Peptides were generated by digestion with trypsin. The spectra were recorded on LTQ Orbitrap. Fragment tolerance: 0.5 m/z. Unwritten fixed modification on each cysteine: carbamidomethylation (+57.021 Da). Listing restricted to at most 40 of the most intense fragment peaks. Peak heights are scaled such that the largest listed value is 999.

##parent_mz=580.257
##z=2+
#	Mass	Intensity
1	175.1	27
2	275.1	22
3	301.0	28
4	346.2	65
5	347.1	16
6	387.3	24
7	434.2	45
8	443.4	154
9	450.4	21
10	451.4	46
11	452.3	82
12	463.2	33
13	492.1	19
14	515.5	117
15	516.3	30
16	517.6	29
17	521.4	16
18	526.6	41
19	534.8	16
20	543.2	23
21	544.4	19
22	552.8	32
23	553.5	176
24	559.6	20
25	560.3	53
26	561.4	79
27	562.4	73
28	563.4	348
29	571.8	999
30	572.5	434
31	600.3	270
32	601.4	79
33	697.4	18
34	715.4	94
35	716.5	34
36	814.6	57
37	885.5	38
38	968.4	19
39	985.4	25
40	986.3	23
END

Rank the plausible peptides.
CNAVDHCKR [near certain, 99%]

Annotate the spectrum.
| m/z | ion |
|---|---|
| 175.1 | y1 |
| 275.1 | b2 |
| 346.2 | b3 |
| 434.2 | y7-H2O 2+ |
| 443.4 | y7 2+ |
| 463.2 | y3 |
| 543.2 | b5-NH3 |
| 560.3 | b5 |
| 600.3 | y4 |
| 601.4 | y4 isotope |
| 715.4 | y5 |
| 716.5 | y5 isotope |
| 814.6 | y6 |
| 885.5 | y7 |
| 985.4 | b8 |

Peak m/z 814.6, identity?
What appears at m/z 814.6 is y6, namely the last 6 residues (VDHCKR), charge 1+.